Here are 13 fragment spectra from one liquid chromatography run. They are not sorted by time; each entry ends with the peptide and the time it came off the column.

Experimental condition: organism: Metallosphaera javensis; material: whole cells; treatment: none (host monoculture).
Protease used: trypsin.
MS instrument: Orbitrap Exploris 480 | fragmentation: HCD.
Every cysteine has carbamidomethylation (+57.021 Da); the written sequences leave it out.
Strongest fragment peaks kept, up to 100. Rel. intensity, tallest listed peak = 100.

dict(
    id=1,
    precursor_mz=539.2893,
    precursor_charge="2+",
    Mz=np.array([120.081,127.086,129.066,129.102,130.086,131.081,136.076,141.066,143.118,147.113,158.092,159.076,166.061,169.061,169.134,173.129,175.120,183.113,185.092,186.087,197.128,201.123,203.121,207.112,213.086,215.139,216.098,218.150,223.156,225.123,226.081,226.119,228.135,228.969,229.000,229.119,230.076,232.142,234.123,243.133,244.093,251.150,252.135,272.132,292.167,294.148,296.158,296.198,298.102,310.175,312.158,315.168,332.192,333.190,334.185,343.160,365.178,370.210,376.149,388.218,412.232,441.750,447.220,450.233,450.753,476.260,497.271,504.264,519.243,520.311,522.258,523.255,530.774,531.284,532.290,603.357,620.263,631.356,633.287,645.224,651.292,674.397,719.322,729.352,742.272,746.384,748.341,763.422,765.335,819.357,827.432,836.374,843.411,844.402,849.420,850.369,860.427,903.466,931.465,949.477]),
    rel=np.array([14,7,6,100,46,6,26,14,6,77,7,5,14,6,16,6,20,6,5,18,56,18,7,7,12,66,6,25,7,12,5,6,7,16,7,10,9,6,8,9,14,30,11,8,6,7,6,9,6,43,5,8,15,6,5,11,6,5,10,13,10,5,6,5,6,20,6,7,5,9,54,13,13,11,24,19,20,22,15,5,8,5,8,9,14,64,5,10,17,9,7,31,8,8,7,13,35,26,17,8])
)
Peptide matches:
- RDLFVDNAK | secure, 99%
Fragment annotation: 129.102 -> y1-H2O; 147.113 -> y1; 746.384 -> b6; 130.086 -> y1-NH3; 860.427 -> b7; 903.466 -> y8-H2O; 218.150 -> y2; 532.290 -> b4; 631.356 -> b5; 201.123 -> y2-NH3; 931.465 -> b8; 332.192 -> y3; 120.081 -> imm(F); 530.774 -> prec-NH3^2; 729.352 -> b6-NH3; 315.168 -> y3-NH3; 272.132 -> b2; 447.220 -> y4; 365.178 -> b6-NH3^2
Recorded at 25.1 min

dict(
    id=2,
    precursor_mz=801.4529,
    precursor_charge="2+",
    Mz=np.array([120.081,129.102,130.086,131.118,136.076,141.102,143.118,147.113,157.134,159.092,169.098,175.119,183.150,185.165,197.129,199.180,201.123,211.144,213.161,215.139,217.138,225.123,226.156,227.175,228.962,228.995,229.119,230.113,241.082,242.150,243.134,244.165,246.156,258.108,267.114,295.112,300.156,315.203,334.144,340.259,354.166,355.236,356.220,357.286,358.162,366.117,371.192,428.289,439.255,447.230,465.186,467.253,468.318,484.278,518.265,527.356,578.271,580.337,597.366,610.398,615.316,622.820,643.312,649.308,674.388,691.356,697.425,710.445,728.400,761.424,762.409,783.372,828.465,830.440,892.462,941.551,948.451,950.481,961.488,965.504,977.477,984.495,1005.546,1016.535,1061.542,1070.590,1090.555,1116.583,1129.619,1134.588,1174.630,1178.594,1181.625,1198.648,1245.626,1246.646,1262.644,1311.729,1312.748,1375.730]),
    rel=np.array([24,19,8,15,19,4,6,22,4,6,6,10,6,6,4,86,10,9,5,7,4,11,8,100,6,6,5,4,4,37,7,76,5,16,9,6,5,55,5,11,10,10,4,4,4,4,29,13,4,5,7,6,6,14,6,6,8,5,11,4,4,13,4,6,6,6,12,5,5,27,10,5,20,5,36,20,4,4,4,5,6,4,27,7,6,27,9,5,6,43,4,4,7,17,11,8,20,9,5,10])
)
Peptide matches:
- LLLQELMSM(+15.99)VIAPK | secure, 99%
Fragment annotation: 227.175 -> b2; 199.180 -> a2; 244.165 -> y2; 315.203 -> y3; 1134.588 -> y10; 242.150 -> internal LQ; 892.462 -> y8; 371.192 -> internal LQE; 761.424 -> y7; 1005.546 -> y9; 1070.590 -> y10-CH4SO; 147.113 -> y1; 828.465 -> y8-CH4SO; 941.551 -> y9-CH4SO; 1262.644 -> y11; 129.102 -> y1-H2O; 1198.648 -> y11-CH4SO; 258.108 -> internal QE; 484.278 -> internal LLQE; 428.289 -> y4; 622.820 -> y11-H2O^2; 697.425 -> y7-CH4SO; 597.366 -> b5; 340.259 -> b3; 1245.626 -> y11-NH3; 225.123 -> internal EL-H2O; 355.236 -> internal LLQ; 1375.730 -> y12; 1311.729 -> y12-CH4SO; 226.156 -> y2-H2O; 130.086 -> y1-NH3; 215.139 -> internal EL-CO; 465.186 -> internal MSM(+15.99)V; 243.134 -> internal EL; 527.356 -> y5; 185.165 -> internal VI-CO; 169.098 -> internal AP; 468.318 -> b4; 674.388 -> y6; 1116.583 -> y10-H2O; 334.144 -> internal SM(+15.99)V; 447.230 -> internal SM(+15.99)VI; 580.337 -> b5-NH3; 213.161 -> internal VI; 710.445 -> b6; 230.113 -> internal QE-CO; 1174.630 -> b10; 141.102 -> internal AP-CO; 366.117 -> internal MSM(+15.99)
Recorded at 76.8 min

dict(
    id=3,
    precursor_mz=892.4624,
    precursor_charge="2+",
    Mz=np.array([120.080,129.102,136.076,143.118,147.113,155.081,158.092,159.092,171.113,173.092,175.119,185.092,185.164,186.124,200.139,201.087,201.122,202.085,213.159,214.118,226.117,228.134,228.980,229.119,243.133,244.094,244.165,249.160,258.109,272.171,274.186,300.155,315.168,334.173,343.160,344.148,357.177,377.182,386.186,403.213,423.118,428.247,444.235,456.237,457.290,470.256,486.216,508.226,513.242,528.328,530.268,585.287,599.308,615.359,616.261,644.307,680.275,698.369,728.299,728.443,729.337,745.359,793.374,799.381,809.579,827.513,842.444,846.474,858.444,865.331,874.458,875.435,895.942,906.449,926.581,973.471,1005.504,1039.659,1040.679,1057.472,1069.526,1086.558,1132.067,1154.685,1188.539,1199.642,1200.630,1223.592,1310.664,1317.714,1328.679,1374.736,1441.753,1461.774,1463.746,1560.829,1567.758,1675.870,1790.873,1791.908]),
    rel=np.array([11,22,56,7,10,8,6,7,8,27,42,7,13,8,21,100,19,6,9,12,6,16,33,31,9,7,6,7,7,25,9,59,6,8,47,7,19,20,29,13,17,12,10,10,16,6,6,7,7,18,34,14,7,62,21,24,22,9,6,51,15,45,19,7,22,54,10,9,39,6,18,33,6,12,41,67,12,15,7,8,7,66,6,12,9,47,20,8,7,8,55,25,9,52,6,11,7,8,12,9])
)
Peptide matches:
- VENIELLDITNPSGNR | secure, 99%
Fragment annotation: 973.471 -> y9; 1086.558 -> y10; 1328.679 -> y12; 343.160 -> b3; 1199.642 -> y11; 745.359 -> y7; 175.119 -> y1; 858.444 -> y8; 530.268 -> y5; 229.119 -> b2; 644.307 -> y6; 357.177 -> internal ENI; 201.122 -> a2; 585.287 -> b5; 698.369 -> b6; 1441.753 -> y13; 1069.526 -> y10-NH3; 513.242 -> y5-NH3; 1310.664 -> y12-H2O; 486.216 -> internal ENIE; 315.168 -> a3; 158.092 -> y1-NH3
Recorded at 60.9 min

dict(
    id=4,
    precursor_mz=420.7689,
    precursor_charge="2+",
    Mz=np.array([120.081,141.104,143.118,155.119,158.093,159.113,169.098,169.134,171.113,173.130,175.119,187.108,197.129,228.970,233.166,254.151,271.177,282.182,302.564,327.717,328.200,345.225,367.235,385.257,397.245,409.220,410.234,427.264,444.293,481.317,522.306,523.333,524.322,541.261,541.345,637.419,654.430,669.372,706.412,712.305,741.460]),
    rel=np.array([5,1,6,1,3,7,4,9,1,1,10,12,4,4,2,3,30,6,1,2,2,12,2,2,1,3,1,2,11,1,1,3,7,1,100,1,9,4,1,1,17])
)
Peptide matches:
- VSIPVGLR | secure, 99%
Fragment annotation: 541.345 -> y5; 271.177 -> y5^2; 741.460 -> y7; 187.108 -> b2; 345.225 -> y3; 444.293 -> y4; 175.119 -> y1; 169.134 -> internal PV-CO; 654.430 -> y6; 524.322 -> y5-NH3; 159.113 -> a2; 282.182 -> b3-H2O; 143.118 -> internal GL-CO; 169.098 -> b2-H2O; 197.129 -> internal PV; 158.093 -> y1-NH3; 254.151 -> internal PVG; 328.200 -> y3-NH3; 367.235 -> internal IPVG; 327.717 -> y6^2; 427.264 -> y4-NH3; 171.113 -> internal GL; 397.245 -> b4
Recorded at 41.7 min

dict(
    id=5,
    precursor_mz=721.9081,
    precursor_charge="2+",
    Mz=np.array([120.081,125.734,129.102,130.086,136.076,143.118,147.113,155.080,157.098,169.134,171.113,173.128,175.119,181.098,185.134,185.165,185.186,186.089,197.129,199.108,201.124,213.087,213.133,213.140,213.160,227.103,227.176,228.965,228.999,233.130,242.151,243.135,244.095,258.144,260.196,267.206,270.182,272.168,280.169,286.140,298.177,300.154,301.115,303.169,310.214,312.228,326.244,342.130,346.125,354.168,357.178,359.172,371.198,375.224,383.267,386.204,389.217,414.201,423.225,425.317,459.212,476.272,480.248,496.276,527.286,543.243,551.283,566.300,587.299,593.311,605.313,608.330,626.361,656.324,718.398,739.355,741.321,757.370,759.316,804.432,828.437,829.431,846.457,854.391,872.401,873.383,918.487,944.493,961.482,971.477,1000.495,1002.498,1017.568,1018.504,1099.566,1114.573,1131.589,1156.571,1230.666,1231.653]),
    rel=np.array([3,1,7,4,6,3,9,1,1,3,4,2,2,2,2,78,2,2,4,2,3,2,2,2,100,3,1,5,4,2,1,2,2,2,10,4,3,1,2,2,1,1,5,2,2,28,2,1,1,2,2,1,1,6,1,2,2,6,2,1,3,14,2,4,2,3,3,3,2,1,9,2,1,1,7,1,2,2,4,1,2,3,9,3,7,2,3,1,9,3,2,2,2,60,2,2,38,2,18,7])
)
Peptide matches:
- VLVIGDQLETDIK | secure, 99%
Fragment annotation: 213.160 -> b2; 185.165 -> a2; 1018.504 -> y9; 1131.589 -> y10; 312.228 -> b3; 1230.666 -> y11; 476.272 -> y4; 260.196 -> y2; 961.482 -> y8; 605.313 -> y5; 846.457 -> y7; 147.113 -> y1; 129.102 -> y1-H2O; 718.398 -> y6; 414.201 -> internal IGDQ; 375.224 -> y3; 301.115 -> internal GDQ; 130.086 -> y1-NH3; 171.113 -> internal IG; 829.431 -> y7-NH3; 459.212 -> internal LETD; 566.300 -> y10^2; 270.182 -> internal VIG; 143.118 -> internal IG-CO; 286.140 -> internal IGD; 1000.495 -> y9-H2O; 243.135 -> internal LE; 326.244 -> internal LVI; 1114.573 -> y10-NH3; 244.095 -> internal DQ; 587.299 -> y5-H2O; 357.178 -> internal DQL; 346.125 -> internal ETD; 425.317 -> b4; 383.267 -> internal LVIG; 242.151 -> internal QL
Recorded at 57.3 min

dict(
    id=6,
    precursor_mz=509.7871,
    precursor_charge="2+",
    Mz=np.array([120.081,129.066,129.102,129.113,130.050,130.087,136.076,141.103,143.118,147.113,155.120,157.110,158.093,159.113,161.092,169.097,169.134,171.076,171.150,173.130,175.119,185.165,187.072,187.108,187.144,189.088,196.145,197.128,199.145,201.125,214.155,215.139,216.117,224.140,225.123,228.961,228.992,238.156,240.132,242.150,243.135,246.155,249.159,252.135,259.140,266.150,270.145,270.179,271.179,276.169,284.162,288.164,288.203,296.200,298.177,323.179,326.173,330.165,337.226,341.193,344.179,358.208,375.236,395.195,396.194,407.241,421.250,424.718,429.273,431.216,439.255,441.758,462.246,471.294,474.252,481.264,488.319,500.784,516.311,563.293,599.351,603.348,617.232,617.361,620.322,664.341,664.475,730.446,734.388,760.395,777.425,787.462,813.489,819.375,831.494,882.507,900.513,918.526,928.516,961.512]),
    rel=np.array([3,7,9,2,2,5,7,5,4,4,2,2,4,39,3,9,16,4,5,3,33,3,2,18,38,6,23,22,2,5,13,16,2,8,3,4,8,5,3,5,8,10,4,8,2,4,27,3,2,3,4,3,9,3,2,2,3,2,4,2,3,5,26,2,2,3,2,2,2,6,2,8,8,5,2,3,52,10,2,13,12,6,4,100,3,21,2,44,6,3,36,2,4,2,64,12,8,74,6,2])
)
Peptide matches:
- QILTTWTR | secure, 99%
Fragment annotation: 777.425 -> y6; 175.119 -> y1; 664.341 -> y5; 563.293 -> y4; 214.155 -> a2; 500.784 -> prec-H2O^2; 462.246 -> y3; 224.140 -> b2-H2O; 242.150 -> b2; 337.226 -> b3-H2O; 158.093 -> y1-NH3; 225.123 -> b2-NH3; 760.395 -> y6-NH3; 276.169 -> y2; 439.255 -> b4-NH3; 259.140 -> y2-NH3; 157.110 -> y1-H2O; 129.113 -> imm(R)
Recorded at 38.9 min

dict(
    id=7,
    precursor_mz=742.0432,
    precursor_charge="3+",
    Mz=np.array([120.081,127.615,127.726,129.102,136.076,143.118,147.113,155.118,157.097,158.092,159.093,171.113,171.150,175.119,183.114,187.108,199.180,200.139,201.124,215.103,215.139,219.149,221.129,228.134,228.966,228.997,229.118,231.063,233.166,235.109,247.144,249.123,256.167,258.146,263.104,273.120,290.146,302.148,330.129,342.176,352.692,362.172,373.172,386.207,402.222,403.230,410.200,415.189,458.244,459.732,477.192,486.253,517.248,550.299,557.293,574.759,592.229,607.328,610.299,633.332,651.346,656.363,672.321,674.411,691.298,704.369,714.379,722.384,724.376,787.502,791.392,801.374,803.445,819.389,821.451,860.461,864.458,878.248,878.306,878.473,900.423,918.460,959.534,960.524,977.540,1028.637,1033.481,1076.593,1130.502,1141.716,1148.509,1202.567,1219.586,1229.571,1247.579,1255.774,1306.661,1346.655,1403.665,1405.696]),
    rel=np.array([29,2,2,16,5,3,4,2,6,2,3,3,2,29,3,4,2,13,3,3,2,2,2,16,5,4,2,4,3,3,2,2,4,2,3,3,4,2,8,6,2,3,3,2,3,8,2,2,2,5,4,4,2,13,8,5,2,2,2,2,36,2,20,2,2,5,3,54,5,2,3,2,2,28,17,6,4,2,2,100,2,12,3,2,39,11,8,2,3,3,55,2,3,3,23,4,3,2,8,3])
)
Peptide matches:
- KEDLADFVDDVVGVATFLDR | secure, 99%
Fragment annotation: 878.473 -> y8; 1148.509 -> b10; 722.384 -> y6; 977.540 -> y9; 651.346 -> y5; 175.119 -> y1; 120.081 -> imm(F); 819.389 -> b7; 1247.579 -> b11; 672.321 -> b6; 821.451 -> y7; 129.102 -> internal VG-CO; 228.134 -> internal GVA; 550.299 -> y4; 918.460 -> b8; 330.129 -> internal VDD; 1033.481 -> b9; 403.230 -> y3; 1403.665 -> b13; 557.293 -> b5; 157.097 -> internal VG; 860.461 -> y8-H2O; 459.732 -> b8^2; 574.759 -> b10^2; 704.369 -> y6-H2O; 187.108 -> internal VD-CO; 486.253 -> b4; 290.146 -> y2; 256.167 -> internal VVG; 231.063 -> internal DD; 1306.661 -> y12; 1130.502 -> b10-H2O; 143.118 -> internal VA-CO; 215.103 -> internal VD; 1219.586 -> a11; 959.534 -> y9-H2O; 263.104 -> internal DF; 1229.571 -> b11-H2O; 201.124 -> internal DL-CO; 171.113 -> internal VA; 273.120 -> y2-NH3; 402.222 -> y7-H2O^2; 373.172 -> b3; 791.392 -> a7; 362.172 -> internal DFV; 235.109 -> internal DF-CO; 229.118 -> internal DL; 633.332 -> y5-H2O; 386.207 -> y3-NH3; 219.149 -> internal FV-CO; 410.200 -> b7^2; 960.524 -> y9-NH3; 801.374 -> b7-H2O; 221.129 -> internal TF-CO; 247.144 -> internal FV; 1346.655 -> b12; 258.146 -> b2; 158.092 -> y1-NH3; 803.445 -> y7-H2O; 249.123 -> internal TF; 517.248 -> b9^2; 352.692 -> y6-H2O^2
Recorded at 79.3 min

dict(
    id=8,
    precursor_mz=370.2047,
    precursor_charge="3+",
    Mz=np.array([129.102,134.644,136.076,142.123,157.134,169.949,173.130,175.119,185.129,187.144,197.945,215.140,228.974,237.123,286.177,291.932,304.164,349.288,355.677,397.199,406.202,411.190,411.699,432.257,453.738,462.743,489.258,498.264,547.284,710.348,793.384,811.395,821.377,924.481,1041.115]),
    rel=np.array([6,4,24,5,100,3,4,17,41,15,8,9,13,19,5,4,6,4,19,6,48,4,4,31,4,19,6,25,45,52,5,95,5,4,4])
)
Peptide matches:
- IALTYDKER | secure, 99%
Fragment annotation: 157.134 -> a2; 811.395 -> y6; 710.348 -> y5; 406.202 -> y6^2; 547.284 -> y4; 185.129 -> b2; 432.257 -> y3; 498.264 -> y8^2; 136.076 -> imm(Y); 355.677 -> y5^2; 462.743 -> y7^2; 175.119 -> y1; 187.144 -> internal LT-CO; 215.140 -> internal LT; 489.258 -> y8-H2O^2; 397.199 -> y6-H2O^2; 304.164 -> y2; 286.177 -> internal ALT; 793.384 -> y6-H2O; 924.481 -> y7; 453.738 -> y7-H2O^2
Recorded at 24.6 min

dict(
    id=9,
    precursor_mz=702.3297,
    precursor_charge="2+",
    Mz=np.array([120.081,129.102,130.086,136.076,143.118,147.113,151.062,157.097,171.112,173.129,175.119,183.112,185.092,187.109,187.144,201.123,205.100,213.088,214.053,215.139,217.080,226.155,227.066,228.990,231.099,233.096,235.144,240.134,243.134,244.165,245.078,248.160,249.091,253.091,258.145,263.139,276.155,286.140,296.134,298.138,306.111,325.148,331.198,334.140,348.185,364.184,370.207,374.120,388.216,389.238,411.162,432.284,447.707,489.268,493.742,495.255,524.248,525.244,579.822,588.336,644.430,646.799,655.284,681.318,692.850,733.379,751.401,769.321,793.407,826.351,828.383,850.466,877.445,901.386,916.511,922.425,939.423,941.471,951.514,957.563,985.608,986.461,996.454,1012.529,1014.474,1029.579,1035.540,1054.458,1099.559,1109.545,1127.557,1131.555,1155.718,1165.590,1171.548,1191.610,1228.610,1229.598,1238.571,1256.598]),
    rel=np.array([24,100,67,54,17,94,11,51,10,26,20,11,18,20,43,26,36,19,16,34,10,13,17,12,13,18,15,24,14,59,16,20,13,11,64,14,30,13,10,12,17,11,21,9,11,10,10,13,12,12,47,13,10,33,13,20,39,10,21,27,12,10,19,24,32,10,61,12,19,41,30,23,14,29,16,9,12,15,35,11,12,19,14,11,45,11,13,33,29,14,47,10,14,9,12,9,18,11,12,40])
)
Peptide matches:
- TMTELFGEFGSGK | secure, 99%
Fragment annotation: 129.102 -> y1-H2O; 147.113 -> y1; 130.086 -> y1-NH3; 205.100 -> a2; 828.383 -> y8; 120.081 -> imm(F); 681.318 -> y7; 187.109 -> y2-NH3; 495.255 -> y5; 233.096 -> b2; 941.471 -> y9; 1171.548 -> y11; 348.185 -> y4; 334.140 -> b3
Recorded at 60.2 min

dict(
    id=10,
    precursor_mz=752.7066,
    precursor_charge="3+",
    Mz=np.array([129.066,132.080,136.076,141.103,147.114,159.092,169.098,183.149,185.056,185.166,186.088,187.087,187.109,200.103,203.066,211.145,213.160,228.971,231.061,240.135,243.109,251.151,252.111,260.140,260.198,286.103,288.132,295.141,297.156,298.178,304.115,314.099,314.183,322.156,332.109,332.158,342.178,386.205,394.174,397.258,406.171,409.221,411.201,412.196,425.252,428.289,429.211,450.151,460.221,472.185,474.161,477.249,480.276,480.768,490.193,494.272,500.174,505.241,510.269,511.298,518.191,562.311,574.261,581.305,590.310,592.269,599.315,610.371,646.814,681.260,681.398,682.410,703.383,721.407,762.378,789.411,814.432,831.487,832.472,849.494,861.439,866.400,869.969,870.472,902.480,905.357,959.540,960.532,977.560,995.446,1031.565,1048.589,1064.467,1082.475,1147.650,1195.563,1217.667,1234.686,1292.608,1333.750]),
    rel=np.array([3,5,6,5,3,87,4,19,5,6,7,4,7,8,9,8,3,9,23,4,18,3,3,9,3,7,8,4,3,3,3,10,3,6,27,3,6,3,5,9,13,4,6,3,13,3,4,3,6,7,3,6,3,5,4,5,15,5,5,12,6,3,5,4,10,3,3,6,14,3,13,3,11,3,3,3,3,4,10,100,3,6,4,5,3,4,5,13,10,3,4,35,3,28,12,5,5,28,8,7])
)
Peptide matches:
- DDTWYGGQVSVAQPAAVNHLK | secure, 99%
Fragment annotation: 849.494 -> y8; 159.092 -> imm(W); 1048.589 -> y10; 1234.686 -> y12; 332.109 -> b3; 231.061 -> b2; 243.109 -> internal GGQ; 500.174 -> b4-H2O; 406.171 -> internal YGGQ; 425.252 -> y8^2; 681.398 -> y6; 960.532 -> y9-NH3; 511.298 -> y4; 1147.650 -> y11; 314.099 -> b3-H2O; 832.472 -> y8-NH3; 590.310 -> internal PAAVNH; 977.560 -> y9; 203.066 -> a2; 260.140 -> internal TW-CO; 397.258 -> y3; 200.103 -> internal AQ; 288.132 -> internal TW; 1333.750 -> y13; 186.088 -> internal GQ; 187.109 -> internal VS; 136.076 -> imm(Y); 610.371 -> y5; 342.178 -> internal GGQV; 518.191 -> b4; 870.472 -> y17^2+i; 1217.667 -> y12-NH3; 494.272 -> y4-NH3; 480.768 -> y9-NH3^2; 141.103 -> internal PA-CO; 490.193 -> a4; 169.098 -> internal PA; 1031.565 -> y10-NH3; 869.969 -> y17^2; 240.135 -> internal PAA; 905.357 -> b8-H2O; 147.114 -> y1; 304.115 -> a3; 251.151 -> internal HL; 297.156 -> internal AQP; 681.260 -> b5; 252.111 -> internal NH; 386.205 -> internal SVAQ; 260.198 -> y2; 861.439 -> y17-NH3^2
Recorded at 50.3 min

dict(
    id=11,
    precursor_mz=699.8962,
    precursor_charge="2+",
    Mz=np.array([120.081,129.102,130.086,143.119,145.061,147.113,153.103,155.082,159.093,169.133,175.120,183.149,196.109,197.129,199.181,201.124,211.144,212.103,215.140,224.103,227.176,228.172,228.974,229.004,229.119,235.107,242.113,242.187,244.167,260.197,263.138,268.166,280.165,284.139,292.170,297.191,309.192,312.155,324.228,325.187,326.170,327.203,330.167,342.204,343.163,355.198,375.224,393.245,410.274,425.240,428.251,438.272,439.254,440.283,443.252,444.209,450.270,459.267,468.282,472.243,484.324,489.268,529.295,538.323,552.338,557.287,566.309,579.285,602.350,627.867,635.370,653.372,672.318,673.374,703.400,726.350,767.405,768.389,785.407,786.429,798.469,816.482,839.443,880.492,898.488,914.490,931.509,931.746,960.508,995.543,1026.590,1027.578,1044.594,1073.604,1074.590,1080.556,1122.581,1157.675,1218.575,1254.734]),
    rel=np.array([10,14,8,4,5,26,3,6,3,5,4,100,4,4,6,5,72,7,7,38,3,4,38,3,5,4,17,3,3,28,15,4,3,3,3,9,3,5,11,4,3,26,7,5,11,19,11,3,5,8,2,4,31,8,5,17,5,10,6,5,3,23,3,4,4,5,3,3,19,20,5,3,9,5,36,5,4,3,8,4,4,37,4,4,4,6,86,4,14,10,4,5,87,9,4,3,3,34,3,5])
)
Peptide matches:
- GSPLLDLTLNDIK | secure, 99%
Fragment annotation: 183.149 -> internal PL-CO; 1044.594 -> y9; 931.509 -> y8; 211.144 -> internal PL; 224.103 -> b3-H2O; 816.482 -> y7; 703.400 -> y6; 1157.675 -> y10; 439.254 -> internal PLLD; 260.197 -> y2; 327.203 -> a4; 147.113 -> y1; 489.268 -> y4; 627.867 -> y11^2; 602.350 -> y5; 355.198 -> b4; 444.209 -> internal TLND; 242.113 -> b3; 129.102 -> y1-H2O; 324.228 -> internal PLL; 343.163 -> internal LND; 375.224 -> y3; 130.086 -> y1-NH3; 330.167 -> internal DLT; 215.140 -> internal LT; 468.282 -> b5; 199.181 -> internal LL-CO; 914.490 -> y8-NH3; 472.243 -> y4-NH3; 1027.578 -> y9-NH3; 1254.734 -> y11; 443.252 -> internal LDLT; 201.124 -> internal LD-CO; 145.061 -> b2; 312.155 -> internal DLT-H2O; 450.270 -> b5-H2O; 229.119 -> internal LD; 342.204 -> internal LLD; 798.469 -> y7-H2O; 197.129 -> internal LT-H2O; 1026.590 -> y9-H2O; 552.338 -> internal PLLDL; 227.176 -> internal LL; 242.187 -> y2-H2O
Recorded at 69.0 min

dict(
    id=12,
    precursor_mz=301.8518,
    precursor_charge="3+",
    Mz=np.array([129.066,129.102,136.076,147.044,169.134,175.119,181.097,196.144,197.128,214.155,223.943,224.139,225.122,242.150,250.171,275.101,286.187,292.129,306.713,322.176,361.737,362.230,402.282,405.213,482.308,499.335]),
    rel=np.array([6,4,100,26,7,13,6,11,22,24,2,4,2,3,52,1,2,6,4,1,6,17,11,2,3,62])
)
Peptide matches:
- YQIPVKR | secure, 99%
Fragment annotation: 136.076 -> imm(Y); 499.335 -> y4; 250.171 -> y4^2; 214.155 -> internal QI-CO; 197.128 -> internal PV; 362.230 -> y6-NH3^2; 175.119 -> y1; 402.282 -> y3; 169.134 -> internal PV-CO; 292.129 -> b2; 306.713 -> y5^2; 482.308 -> y4-NH3; 242.150 -> internal QI; 286.187 -> y2-NH3; 405.213 -> b3; 275.101 -> b2-NH3
Recorded at 23.0 min

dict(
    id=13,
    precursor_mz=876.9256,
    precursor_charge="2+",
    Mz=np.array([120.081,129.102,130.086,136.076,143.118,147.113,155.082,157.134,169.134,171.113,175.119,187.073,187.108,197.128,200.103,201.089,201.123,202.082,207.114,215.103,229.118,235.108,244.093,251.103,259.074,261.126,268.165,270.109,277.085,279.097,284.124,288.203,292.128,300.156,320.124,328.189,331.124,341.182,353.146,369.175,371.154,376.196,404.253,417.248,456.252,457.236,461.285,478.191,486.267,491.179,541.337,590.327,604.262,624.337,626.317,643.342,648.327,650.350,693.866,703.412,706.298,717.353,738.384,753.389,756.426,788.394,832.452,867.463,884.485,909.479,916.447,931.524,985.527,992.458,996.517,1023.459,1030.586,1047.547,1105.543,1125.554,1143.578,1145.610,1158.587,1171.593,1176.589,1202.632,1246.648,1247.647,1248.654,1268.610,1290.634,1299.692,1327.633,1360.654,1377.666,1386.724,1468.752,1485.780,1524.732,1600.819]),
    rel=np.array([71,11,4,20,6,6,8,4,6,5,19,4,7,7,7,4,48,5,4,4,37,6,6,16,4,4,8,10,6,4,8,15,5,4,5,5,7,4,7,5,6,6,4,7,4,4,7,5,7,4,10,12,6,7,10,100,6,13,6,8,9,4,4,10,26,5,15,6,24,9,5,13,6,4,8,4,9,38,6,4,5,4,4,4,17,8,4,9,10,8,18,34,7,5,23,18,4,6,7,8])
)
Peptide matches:
- DIFSNEYQIPEELR | secure, 99%
Fragment annotation: 643.342 -> y5; 120.081 -> imm(F); 201.123 -> a2; 1047.547 -> y8; 229.118 -> b2; 756.426 -> y6; 884.485 -> y7; 1377.666 -> y11; 136.076 -> imm(Y); 175.119 -> y1; 1290.634 -> y10; 1176.589 -> y9; 288.203 -> y2; 626.317 -> y5-NH3; 706.298 -> b6; 1524.732 -> y12; 417.248 -> y3; 331.124 -> internal SNE; 235.108 -> internal FS; 244.093 -> internal NE; 867.463 -> y7-NH3; 478.191 -> internal FSNE; 292.128 -> internal YQ; 202.082 -> internal SN; 207.114 -> internal FS-CO; 1158.587 -> y9-H2O
Likely co-fragmented peptide: IDVEM(+15.99)LAQIDVSPGDVVEIEGTRK (3+, m/z 877.12): 147.113 -> y1; 328.189 -> b3; 461.285 -> y4; 590.327 -> y5; 604.262 -> b5; 703.412 -> y6; 717.353 -> b6; 832.452 -> y7; 916.447 -> b8; 931.524 -> y8; 1030.586 -> y9; 1145.610 -> y10; 1202.632 -> y11; 1299.692 -> y12; 1386.724 -> y13; 1600.819 -> y15
Recorded at 69.3 min